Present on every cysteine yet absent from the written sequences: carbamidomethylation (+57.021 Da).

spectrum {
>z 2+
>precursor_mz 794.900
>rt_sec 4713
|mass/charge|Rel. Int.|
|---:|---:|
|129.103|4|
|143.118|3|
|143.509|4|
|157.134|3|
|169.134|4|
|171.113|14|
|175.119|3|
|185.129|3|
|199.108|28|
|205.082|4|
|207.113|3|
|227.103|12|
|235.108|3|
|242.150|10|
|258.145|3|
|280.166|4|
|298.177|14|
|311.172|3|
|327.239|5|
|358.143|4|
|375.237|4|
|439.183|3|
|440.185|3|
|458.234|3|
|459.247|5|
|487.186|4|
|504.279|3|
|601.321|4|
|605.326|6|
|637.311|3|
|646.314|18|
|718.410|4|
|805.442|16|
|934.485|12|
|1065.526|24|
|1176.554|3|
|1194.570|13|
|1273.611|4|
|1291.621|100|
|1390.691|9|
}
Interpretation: TPVPEMESLTELSR
How sure: almost certain, 99%
Modified residues: none
Elemental formula: C67H113N17O25S
Calculated monoisotopic mass: 1587.7814 Da
Share of listed intensity explained: 81%
Backbone bonds with an ion: 11 of 13
Fragment matches: y1 175.119 | y3 375.237 | y4 504.279 | y5 605.326 | y6 718.410 | y7 805.442 | y8 934.485 | y9 1065.526 | y10 1194.570 | y11 1291.621 | y11++ 646.314 | y12 1390.691 | b2 199.108 | b3 298.177 | y10-H2O 1176.554 | y11-H2O 1273.611 | b3-H2O 280.166 | a2 171.113 | int PE 227.103 | int PEM 358.143 | int PEME 487.186

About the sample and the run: The sample under study is from Moorella thermoacetica ATCC 39073. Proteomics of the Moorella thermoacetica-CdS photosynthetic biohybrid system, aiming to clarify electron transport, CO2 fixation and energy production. Peptides were generated by digestion with trypsin. The instrument was Orbitrap Fusion Lumos, and the fragmentation method was HCD.